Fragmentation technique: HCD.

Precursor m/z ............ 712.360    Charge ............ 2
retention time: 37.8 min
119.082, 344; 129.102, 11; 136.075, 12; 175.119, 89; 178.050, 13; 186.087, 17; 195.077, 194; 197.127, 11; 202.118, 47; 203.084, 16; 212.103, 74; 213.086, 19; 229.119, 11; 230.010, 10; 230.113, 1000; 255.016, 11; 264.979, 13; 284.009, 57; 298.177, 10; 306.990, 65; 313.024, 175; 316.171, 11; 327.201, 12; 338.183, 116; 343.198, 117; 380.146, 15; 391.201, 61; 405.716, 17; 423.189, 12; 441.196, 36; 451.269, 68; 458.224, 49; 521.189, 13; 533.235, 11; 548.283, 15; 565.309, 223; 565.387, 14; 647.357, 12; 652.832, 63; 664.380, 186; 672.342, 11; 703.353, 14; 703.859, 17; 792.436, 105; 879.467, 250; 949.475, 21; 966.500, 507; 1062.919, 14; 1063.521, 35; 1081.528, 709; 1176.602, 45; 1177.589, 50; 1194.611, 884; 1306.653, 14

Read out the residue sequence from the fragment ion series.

The precursor sits at m/z 712.360 with charge 2+, so the neutral mass is 1422.705 Da.

Stepping through the y ions from the C-terminus, beginning from water plus a proton (19.018):
y1 175.119: +156.101 = R
y2 338.183: +163.064 = Y
y3 451.269: +113.086 = L/I
y4 565.309: +114.040 = N
y5 664.380: +99.071 = V
y6 792.436: +128.056 = Q
y7 879.467: +87.031 = S
y8 966.500: +87.033 = S
y9 1081.528: +115.028 = D
y10 1194.611: +113.083 = L/I
Final y -> MH+: 229.10 = a gap (could be Q + T, in either order)

b series read N-terminus first; origin at a proton (1.007):
b2 230.113: +229.106 = a gap (could be Q + T, in either order)
b3 343.198: +113.085 = L/I
b4 458.224: +115.026 = D

Combined: (229.106 Da)LDSSQVNLYR. These steps give only the mass of each gap. L stands for leucine or isoleucine, which have the same mass.

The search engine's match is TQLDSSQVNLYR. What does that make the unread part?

TQ accounts for the 229.106 gap (calc. 229.106).
The peptide's calculated mass is 1422.710 Da.

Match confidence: 99%
Fragment annotation: b2 230.113, y10 1194.611, y9 1081.528, y8 966.500, y7 879.467, y4 565.309, y5 664.380, b3 343.198, y2 338.183, y6 792.436, y1 175.119, b2-18 212.103, y3 451.269, y11-18(2+) 652.832, int NLY 391.201, y10-17 1177.589, b4 458.224, a2 202.118, y10-18 1176.602, b4-17 441.196, y9-18 1063.521, y8-17 949.475, b2-17 213.086, precursor-18(2+) isotope 703.859, y4-17 548.283, precursor-18(2+) 703.353, y5-17 647.357, imm. Y 136.075, int VNL 327.201, int LD 229.119